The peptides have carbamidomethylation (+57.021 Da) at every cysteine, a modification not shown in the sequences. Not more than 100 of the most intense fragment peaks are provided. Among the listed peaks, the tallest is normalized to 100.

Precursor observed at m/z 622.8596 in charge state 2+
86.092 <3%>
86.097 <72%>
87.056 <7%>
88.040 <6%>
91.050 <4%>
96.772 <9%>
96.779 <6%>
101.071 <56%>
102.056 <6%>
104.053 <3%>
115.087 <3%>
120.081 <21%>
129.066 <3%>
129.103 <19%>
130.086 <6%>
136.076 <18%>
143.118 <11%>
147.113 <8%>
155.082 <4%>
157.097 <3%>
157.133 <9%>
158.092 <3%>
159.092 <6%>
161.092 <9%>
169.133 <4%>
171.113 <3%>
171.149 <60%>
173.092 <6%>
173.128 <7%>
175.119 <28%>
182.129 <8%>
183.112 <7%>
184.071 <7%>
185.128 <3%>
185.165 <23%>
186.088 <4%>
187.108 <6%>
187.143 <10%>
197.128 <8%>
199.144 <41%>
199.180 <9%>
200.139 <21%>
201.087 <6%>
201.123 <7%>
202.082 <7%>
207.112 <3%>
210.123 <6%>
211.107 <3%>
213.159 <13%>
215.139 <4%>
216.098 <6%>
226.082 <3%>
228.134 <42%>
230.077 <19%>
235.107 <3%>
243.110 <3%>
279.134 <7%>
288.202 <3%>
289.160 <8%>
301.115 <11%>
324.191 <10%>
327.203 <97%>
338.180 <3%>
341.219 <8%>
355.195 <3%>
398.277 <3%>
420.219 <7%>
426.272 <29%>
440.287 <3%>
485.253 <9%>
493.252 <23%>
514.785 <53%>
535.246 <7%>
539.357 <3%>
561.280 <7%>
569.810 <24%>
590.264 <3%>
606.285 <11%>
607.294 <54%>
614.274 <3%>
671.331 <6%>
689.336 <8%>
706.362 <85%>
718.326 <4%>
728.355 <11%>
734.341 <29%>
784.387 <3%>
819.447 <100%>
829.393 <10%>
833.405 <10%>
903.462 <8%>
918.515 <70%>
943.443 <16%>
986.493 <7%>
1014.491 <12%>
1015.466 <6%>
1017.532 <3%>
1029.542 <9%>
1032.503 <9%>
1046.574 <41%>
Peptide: VVQVIVNGFNR
Est. probability: 0.99
Elemental formula: C56H93N17O15
Monoisotopic mass: 1243.7037 Da
Intensity explained: 62%
Neutral mass: 1243.705 Da
Peak assignments: 86.097 [L/I immonium], 87.056 [N immonium], 101.071 [Q immonium], 120.081 [F immonium], 158.092 [y1-NH3], 171.149 [a2], 175.119 [y1], 185.165 [int. VI-CO], 199.144 [b2], 200.139 [int. VQ-CO], 213.159 [int. VI], 228.134 [int. VQ], 289.160 [y2], 327.203 [b3], 341.219 [int. QVI], 398.277 [a4], 426.272 [b4], 440.287 [int. VQVI], 493.252 [y4], 539.357 [b5], 590.264 [y5-NH3], 607.294 [y5], 689.336 [y6-NH3], 706.362 [y6], 819.447 [y7], 918.515 [y8], 1029.542 [y9-NH3], 1046.574 [y9]

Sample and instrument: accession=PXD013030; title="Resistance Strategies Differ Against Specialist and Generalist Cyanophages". Experimental condition: organism: Synechococcus; treatment: cyanophage infection. The proteins were cleaved with trypsin. Instrument: Q Exactive (fragmentation by HCD).